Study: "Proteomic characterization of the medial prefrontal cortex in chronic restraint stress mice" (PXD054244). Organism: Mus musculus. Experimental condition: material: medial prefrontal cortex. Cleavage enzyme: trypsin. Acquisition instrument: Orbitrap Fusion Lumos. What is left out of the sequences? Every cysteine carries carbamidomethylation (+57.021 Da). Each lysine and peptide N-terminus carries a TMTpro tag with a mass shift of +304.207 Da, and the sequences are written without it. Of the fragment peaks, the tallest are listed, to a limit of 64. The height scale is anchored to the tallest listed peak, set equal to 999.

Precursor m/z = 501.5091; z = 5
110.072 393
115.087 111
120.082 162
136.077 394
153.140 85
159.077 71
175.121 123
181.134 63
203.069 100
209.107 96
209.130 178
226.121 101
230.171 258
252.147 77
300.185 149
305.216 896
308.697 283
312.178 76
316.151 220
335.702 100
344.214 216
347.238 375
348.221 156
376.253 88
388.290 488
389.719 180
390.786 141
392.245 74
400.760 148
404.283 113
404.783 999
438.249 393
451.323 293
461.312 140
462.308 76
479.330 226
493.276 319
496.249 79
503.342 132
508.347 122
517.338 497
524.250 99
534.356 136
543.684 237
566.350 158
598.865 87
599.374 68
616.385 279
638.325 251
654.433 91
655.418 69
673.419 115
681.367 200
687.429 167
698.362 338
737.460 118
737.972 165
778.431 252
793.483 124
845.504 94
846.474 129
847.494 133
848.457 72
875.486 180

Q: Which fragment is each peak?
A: 451.323 is y1 +K | 566.350 is y2 +D | 778.431 is y4 +PD | 389.719 is y4^2 | 875.486 is y5 +P | 438.249 is y5^2 | 376.253 is b1 +A | 404.783 is b2^2 +K | 517.338 is b4^2 +PQ | 598.865 is b5^2 +Y | 543.684 is b6^3 +K | 136.077 is Imm-Y | 305.216 is cleaved tag

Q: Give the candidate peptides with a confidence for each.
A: AKPQYKPPDDK
How sure: 0.99
Lower-ranked matches: none